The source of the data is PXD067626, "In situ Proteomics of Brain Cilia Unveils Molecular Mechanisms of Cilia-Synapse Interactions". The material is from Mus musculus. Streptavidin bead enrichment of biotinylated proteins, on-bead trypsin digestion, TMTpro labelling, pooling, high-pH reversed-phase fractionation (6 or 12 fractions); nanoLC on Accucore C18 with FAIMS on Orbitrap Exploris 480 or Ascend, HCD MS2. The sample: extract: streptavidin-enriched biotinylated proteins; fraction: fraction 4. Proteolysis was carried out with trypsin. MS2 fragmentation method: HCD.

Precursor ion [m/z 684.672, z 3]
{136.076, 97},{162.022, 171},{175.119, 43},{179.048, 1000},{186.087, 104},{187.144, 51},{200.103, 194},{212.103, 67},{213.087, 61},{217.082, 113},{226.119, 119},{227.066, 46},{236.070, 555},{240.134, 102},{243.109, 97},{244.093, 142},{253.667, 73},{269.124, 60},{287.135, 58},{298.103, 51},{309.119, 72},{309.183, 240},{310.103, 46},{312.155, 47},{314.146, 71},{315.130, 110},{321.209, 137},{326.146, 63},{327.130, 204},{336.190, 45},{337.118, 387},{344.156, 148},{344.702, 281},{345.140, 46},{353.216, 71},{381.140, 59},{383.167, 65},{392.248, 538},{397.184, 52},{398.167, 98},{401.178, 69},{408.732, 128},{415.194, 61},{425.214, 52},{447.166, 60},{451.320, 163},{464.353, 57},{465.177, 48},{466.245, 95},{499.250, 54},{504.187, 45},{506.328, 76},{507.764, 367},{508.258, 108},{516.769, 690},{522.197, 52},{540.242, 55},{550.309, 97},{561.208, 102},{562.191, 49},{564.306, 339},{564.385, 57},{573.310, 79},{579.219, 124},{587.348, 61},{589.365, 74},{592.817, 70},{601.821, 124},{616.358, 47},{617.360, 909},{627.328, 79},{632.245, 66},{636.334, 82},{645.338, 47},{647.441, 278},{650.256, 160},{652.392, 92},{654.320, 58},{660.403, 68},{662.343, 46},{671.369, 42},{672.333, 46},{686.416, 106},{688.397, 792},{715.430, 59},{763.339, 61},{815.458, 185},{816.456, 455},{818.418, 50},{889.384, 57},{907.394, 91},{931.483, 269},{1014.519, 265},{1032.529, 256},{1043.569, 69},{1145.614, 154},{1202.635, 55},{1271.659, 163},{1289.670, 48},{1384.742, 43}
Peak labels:
179.048 y(1)
236.070 y(2)
337.118 y(3)
465.177 y(4)
522.197 y(5)
579.219 y(6)
650.256 y(7)
763.339 y(8)
907.394 y(10)
392.248 b(1)
617.360 b(3)
688.397 b(4)
816.456 b(5)
931.483 b(6)
1032.529 b(7)
1145.614 b(8)
1202.635 b(9)
1289.670 b(10)
447.166 y(4)-H2O
504.187 y(5)-H2O
561.208 y(6)-H2O
562.191 y(6)-NH3
632.245 y(7)-H2O
889.384 y(10)-H2O
671.369 b(4)-NH3
1014.519 b(7)-H2O
1271.659 b(10)-H2O
1384.742 b(11)-H2O
589.365 a(3)
660.403 a(4)
186.087 int(GQ)
200.103 int(QA)
217.082 int(DT)
226.119 int(PQ)
243.109 int(GGQ)
244.093 int(QD)
269.124 int(GQT-H2O)
287.135 int(GQT)
314.146 int(AGGQ)
315.130 int(AQD)
327.130 int(QDT-H2O)
344.156 int(GGQT)
345.140 int(QDT)
425.214 int(PQAQ)
540.242 int(PQAQD)
Match: [TMTpro]-SPQAQDTLGSLAGGQTGC[Carbamidomethyl] (99%)
PTMs: a TMTpro tag on the N-terminus and carbamidomethylation on C18; Molecular formula: C77[13C]7H139N23[15N]2O32S; Matched intensity: 59%; Cleavages seen: 16 of 17; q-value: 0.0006; Source protein: Microtubule-associated protein 1A (Map1a, Q9QYR6); Protein positions: 1062-1079; Organism: Mus musculus; Neutral mass: 2050.994 Da; Peptide ends: one end was not made by the enzyme